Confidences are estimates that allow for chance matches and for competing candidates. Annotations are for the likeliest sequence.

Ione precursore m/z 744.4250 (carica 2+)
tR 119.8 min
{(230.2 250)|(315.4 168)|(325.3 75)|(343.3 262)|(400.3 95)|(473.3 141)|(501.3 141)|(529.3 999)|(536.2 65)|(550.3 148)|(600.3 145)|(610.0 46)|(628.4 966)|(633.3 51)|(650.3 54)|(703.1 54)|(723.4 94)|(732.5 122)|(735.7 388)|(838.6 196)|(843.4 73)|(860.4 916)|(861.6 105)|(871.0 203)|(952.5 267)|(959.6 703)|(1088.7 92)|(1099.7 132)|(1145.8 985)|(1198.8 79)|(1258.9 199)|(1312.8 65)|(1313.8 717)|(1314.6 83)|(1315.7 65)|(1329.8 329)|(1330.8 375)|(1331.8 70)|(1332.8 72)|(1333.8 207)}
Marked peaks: y4 = 536.2; y5 = 650.3; y7 = 860.4; y8 = 959.6; y9 = 1088.7; y10 = 1145.8; b1 = 343.3; b2 = 400.3; b3 = 529.3; b4 = 628.4; b6 = 838.6; b7 = 952.5; b8 = 1099.7; b9 = 1198.8; b10 = 1313.8; y5-NH3 = 633.3; y7-NH3 = 843.4; a1 = 315.4; a3 = 501.3; parent-H2O++ = 735.7; b10 13C = 1314.6
Assignment: [TMT6plex]-IGEVPINFVDR
Est. probability: 0.99
Molecular formula: C65[13C]4H111N16[15N]O19 | Calculated mass: 1486.8347 Da | Mass error: +0.5 ppm | Bonds covered: 9 of 10 | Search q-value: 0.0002 | Protein: Dolichol-phosphate mannosyltransferase subunit 1 (PAPYR_4204, A0ABQ8UKS7) | Residues: 201-211 | Neutral mass: 1486.835 Da | Residues whose order the peaks leave open: P5-I6

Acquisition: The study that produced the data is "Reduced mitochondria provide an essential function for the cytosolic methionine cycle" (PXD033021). Sample: Paratrimastix pyriformis. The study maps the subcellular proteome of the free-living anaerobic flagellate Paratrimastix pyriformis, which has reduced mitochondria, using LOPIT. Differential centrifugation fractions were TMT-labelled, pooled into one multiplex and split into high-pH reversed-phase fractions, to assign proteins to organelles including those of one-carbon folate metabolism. Experimental condition: material: cells; tmt channels: differential centrifugation subcellular fractions (LOPIT). Proteolysis was carried out with trypsin. The measurements used Orbitrap Fusion as the mass spectrometer and CID for fragmentation. MS2 resolution: low (0.5 m/z tolerance).